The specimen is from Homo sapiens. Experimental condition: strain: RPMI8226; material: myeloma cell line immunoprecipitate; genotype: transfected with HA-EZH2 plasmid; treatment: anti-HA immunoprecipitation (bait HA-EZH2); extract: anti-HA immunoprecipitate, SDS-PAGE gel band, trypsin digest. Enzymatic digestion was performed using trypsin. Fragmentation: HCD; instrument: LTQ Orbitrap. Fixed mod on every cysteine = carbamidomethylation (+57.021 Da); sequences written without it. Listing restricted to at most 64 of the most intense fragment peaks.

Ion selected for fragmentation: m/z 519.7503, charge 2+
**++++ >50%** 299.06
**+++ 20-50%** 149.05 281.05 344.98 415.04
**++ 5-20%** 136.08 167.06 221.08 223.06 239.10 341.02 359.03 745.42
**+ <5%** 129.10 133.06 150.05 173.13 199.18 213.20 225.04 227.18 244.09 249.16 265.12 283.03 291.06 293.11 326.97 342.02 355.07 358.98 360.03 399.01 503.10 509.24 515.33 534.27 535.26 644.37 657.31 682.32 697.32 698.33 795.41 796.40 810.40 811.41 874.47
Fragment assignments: 535.26 = y4, 682.32 = y5, 795.41 = y6, 244.09 = b2, 129.10 = y1-H2O
Leading candidate: DQLFMQEK
Assignment confidence: highly likely
Also possible: -
PTMs: none | Calculated mass: 1037.4852 Da | Error: +0.8 ppm | Matched intensity: 3% | Backbone bonds with an ion: 3 of 7 | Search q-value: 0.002 | Precursor neutral mass: 1037.486 Da